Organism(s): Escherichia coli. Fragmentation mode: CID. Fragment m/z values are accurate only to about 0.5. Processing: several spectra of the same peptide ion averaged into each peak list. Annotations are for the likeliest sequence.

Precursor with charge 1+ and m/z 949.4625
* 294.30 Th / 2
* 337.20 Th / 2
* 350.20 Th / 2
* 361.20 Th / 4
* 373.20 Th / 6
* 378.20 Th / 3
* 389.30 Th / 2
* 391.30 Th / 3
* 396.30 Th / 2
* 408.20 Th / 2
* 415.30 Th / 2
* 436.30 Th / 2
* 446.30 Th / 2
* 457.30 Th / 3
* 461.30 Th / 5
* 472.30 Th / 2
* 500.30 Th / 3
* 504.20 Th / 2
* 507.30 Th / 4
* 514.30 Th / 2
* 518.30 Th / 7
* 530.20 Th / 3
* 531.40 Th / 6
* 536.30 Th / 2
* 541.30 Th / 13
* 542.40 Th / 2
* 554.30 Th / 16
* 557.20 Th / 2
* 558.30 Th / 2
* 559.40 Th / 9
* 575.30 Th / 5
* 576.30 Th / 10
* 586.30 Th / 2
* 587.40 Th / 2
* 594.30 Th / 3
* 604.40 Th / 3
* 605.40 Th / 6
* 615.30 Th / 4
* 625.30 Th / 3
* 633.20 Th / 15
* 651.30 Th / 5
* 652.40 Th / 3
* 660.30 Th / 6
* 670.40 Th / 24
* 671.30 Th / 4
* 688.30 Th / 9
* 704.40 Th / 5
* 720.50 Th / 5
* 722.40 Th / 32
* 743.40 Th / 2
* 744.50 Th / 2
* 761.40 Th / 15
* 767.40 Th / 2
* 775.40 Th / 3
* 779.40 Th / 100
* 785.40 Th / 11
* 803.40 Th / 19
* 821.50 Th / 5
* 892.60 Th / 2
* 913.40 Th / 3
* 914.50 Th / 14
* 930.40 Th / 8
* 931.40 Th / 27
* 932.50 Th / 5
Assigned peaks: {"y_4": 554.30, "y_6 +PA": 722.40, "y_7 +G": 779.40, "b_6": 559.40, "b_7 +E": 688.30, "b_8 +D": 803.40, "y_7-H2O": 761.40, "b_6-H2O": 541.30, "b_7-H2O": 670.40, "b_8-H2O": 785.40, "precursor-H2O": 931.40, "b_6-H2O 13C": 542.40, "b_7-H2O 13C": 671.30}
Leading candidate: GIGPAYEDK - 0.99
Mods: none
Formula: C42H64N10O15
Backbone bonds with an ion: 6 of 8
Source protein: Adenylosuccinate synthetase (purA, P0A7D4)
Protein positions: 133-141
Order taken from the database: G1-I2, P4-A5